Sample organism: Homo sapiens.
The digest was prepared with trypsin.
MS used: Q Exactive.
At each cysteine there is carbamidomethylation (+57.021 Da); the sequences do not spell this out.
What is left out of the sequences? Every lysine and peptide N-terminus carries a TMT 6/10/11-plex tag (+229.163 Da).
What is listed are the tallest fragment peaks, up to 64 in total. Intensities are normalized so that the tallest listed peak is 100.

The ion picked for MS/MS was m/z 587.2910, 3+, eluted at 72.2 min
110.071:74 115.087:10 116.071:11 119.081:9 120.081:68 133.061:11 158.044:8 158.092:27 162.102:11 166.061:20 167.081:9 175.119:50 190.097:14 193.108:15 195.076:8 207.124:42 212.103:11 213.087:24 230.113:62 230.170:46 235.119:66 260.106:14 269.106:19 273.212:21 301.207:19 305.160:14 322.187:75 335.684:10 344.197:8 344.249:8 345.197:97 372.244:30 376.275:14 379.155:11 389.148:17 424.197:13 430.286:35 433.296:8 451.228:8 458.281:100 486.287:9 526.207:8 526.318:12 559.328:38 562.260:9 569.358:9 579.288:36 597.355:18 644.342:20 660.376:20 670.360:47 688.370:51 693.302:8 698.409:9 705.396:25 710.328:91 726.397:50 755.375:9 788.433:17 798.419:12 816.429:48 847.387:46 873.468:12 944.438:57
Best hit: DLETQPHMQEFR
How sure: 0.99
PTMs: only the fixed ones
Monoisotopic mass: 1758.8562 Da
Explained intensity: 75%
Bond coverage: 10 of 11
Protein's organism: Homo sapiens
Stretches of unproven order: E3-T4
Marked peaks: 175.12 y1 | 322.19 y2 | 451.23 y3 | 579.29 y4 | 710.33 y5 | 847.39 y6 | 424.20 y6^2+ | 944.44 y7 | 345.20 b1 | 458.28 b2 | 688.37 b4 | 816.43 b5 | 158.09 y1-17 | 305.16 y2-17 | 562.26 y4-17 | 693.30 y5-17 | 670.36 b4-18 | 798.42 b5-18 | 430.29 a2 | 559.33 a3 | 660.38 a4 | 788.43 a5 | 207.12 PH-28 internal | 212.10 TQ-18 internal | 230.11 TQ internal | 235.12 PH internal | 260.11 MQ internal | 269.11 HM internal | 389.15 MQE internal | 526.21 HMQE internal | 110.07 imm(H) | 120.08 imm(F) | 230.17 cleaved tag